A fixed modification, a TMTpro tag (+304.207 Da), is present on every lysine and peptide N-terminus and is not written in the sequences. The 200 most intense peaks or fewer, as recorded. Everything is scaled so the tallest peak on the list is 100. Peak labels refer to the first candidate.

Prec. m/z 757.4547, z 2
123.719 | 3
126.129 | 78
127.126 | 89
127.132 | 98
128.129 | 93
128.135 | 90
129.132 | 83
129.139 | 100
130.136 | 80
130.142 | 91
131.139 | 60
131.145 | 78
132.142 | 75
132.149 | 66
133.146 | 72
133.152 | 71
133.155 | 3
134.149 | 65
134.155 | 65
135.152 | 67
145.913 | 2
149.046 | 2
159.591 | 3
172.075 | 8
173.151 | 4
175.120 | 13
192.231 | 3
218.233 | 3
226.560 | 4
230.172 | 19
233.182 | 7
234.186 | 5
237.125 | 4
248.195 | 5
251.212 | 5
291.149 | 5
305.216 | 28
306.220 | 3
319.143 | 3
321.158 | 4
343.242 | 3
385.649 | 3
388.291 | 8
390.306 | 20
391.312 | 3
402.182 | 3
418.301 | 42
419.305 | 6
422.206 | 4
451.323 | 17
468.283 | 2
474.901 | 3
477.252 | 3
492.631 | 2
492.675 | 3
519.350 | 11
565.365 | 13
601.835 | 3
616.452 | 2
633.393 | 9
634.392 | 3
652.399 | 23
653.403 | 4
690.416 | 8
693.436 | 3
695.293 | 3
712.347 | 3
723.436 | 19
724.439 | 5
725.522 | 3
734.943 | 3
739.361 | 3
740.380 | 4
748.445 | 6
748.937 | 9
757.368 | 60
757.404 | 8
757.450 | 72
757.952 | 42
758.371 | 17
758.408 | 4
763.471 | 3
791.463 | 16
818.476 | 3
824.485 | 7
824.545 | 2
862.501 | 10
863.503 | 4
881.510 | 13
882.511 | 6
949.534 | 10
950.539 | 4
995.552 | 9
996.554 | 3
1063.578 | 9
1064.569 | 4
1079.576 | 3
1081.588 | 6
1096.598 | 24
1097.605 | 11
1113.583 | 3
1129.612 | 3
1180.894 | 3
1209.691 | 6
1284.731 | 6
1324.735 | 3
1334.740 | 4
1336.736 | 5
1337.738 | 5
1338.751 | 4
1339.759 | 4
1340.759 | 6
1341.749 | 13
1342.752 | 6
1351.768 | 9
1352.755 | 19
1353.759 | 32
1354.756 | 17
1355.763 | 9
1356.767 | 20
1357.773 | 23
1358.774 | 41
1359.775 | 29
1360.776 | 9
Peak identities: y1 +K = 451.323, y2 +N = 565.365, y3 +S = 652.399, y4 +A = 723.436, y5 +T = 824.485, y6 +G = 881.510, y7 +N = 995.552, y8 +T = 1096.598, b1 +I = 418.301, b2 +T = 519.350, b3 +N = 633.393, b4 +G = 690.416, b5 +T = 791.463, b6 +A = 862.501, b7 +S = 949.534, b8 +N = 1063.578, y3-H2O = 634.392, y8-NH3 = 1079.576, a1 = 390.306, a5 = 763.471, prec-H2O++ = 748.445, prec-NH3++ = 748.937, prec++ = 757.450, internal NG = 172.075, whole tag = 305.216, reporter ion = 126.129, reporter ion = 127.126, reporter ion = 127.132, reporter ion = 128.129, reporter ion = 128.135, reporter ion = 129.132, reporter ion = 129.139, reporter ion = 130.136, reporter ion = 130.142, reporter ion = 131.139, reporter ion = 131.145, reporter ion = 132.142, reporter ion = 132.149, reporter ion = 133.146, reporter ion = 133.152, reporter ion = 133.155, reporter ion = 134.149, reporter ion = 134.155, reporter ion = 135.152, whole tag iso1 = 306.220, a1 iso1 = 391.312, b1 iso1 = 419.305, y3 iso1 = 653.403, y4 iso1 = 724.439, prec++ iso1 = 757.952, b6 iso1 = 863.503, y6 iso1 = 882.511, b7 iso1 = 950.539, y7 iso1 = 996.554, y8 iso1 = 1097.605
Top candidate: ITNGTASNK
Probability: 90%
PTMs: only the fixed ones | Molecular formula: C52[13C]14H114N14[15N]4O21 | Theoretical neutral mass: 1512.8757 Da | Precursor mass error: +12.6 ppm | Intensity explained: 78% | Cleavages seen: 8 of 8 | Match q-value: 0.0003 | Source protein: BTB/POZ domain-containing protein 8 (Btbd8, D3YUB6) | Protein positions: 779-787 | Neutral mass: 1512.895 Da | Order not shown by the fragments: none

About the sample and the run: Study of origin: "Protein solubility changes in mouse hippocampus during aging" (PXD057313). Organism of origin: Mus musculus. Sample conditions: run type: fraction series; material: hippocampus; fraction: 1. Proteolysis: trypsin. Fragment spectra were generated by HCD and measured on Orbitrap Exploris 480.